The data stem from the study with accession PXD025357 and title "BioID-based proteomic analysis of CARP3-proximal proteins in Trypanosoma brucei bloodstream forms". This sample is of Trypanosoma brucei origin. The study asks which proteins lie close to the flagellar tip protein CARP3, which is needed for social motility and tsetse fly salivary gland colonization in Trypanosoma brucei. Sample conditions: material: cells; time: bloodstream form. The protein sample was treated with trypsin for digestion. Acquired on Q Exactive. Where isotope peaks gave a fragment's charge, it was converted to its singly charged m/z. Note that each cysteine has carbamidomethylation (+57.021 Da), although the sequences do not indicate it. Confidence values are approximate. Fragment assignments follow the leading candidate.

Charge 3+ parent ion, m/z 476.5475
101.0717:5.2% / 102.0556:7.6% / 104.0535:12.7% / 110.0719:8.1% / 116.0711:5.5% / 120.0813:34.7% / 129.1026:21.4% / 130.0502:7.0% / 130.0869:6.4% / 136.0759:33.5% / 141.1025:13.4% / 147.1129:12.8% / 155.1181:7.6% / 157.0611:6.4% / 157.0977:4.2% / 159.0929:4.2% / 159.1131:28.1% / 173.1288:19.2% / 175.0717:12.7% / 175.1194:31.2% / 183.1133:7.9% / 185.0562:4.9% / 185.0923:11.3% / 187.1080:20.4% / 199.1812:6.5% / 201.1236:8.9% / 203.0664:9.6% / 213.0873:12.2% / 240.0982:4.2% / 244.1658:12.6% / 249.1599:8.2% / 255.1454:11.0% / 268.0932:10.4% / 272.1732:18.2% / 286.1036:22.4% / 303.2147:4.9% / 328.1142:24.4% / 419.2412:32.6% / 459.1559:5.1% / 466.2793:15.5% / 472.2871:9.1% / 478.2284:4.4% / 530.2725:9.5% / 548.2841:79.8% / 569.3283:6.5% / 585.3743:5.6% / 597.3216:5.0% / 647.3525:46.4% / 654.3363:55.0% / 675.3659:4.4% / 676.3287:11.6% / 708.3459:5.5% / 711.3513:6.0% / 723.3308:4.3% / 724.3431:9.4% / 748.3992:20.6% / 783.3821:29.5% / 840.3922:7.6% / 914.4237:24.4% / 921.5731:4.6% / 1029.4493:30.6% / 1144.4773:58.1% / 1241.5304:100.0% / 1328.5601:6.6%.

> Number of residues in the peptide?
12 residues.

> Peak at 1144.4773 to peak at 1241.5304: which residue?
Gap of 97.0531 observed, consistent with residue mass 97.0528 for proline (P).

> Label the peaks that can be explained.
102.0556: imm(E), 104.0535: imm(M), 136.0759: imm(Y), 157.0977: int. SP-CO, 159.1131: a2, 175.1194: y1, 185.0923: int. SP, 187.1080: b2, 213.0873: int. PD, 303.2147: y2, 328.1142: int. PDD, 459.1559: int. PDDM, 466.2793: y3, 597.3216: y4, 654.3363: y5, 783.3821: y6, 914.4237: y7, 1029.4493: y8, 1144.4773: y9, 1241.5304: y10, 1328.5601: y11

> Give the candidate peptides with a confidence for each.
#1 VSPDDMEGMYKR: high